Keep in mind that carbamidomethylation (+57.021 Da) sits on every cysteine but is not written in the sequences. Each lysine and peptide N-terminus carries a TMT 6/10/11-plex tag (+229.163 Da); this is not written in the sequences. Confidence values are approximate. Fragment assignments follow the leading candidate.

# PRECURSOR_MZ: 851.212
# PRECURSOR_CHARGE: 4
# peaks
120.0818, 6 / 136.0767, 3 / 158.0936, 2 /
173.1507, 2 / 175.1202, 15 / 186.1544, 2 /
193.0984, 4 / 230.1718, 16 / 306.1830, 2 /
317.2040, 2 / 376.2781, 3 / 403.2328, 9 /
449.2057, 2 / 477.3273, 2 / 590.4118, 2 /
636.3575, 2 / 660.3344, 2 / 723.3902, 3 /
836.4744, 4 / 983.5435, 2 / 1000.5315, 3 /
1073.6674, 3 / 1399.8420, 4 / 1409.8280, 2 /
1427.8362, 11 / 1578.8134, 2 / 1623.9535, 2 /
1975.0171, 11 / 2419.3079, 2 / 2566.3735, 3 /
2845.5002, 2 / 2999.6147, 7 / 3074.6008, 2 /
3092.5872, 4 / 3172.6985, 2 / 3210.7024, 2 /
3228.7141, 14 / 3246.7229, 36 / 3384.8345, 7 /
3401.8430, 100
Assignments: 120.0818 = immonium F, 158.0936 = y1-NH3+, 175.1202 = y1+, 230.1718 = whole tag, 317.2040 = b1+, 403.2328 = y3+, 636.3575 = b4+, 660.3344 = y6+, 723.3902 = b5+, 836.4744 = b6+, 983.5435 = b7+, 1399.8420 = a9+, 1409.8280 = b9-H2O+, 1427.8362 = b9+, 1578.8134 = y12+, 1623.9535 = b11+, 1975.0171 = y16+, 2419.3079 = y18+, 2566.3735 = y19+, 2999.6147 = b22+, 3210.7024 = b24-NH3+, 3401.8430 = precursor+
Putative peptide: STFASLFSKPVAENGFNKEAADLDR
Confidence in the match: good
Modified residues: only the fixed ones
Molecular formula: C144[13C]12H244N35[15N]3O46
Theoretical neutral mass: 3400.8236 Da
Share of listed intensity explained: 68%
Backbone bonds with an ion: 11 of 24
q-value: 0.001
Protein match: Aconitate hydratase (acnA, Q0K8F1)
Position in protein: 389-413
Protein's organism: Cupriavidus necator
Precursor neutral mass: 3400.819 Da
Order not fixed by the main ion series: T2-A4, S8-K9, P10-V11, A12-E13, N14-E19, A20-D22, L23-D24

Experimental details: The biological source of the sample is Cupriavidus necator H16. Sample conditions: strain: H16; material: cells. Peptides were generated by digestion with trypsin. Note that the instrument was Q Exactive. Peaks come from MaxQuant's processed lists, in which most multiply charged fragments are given as 1+.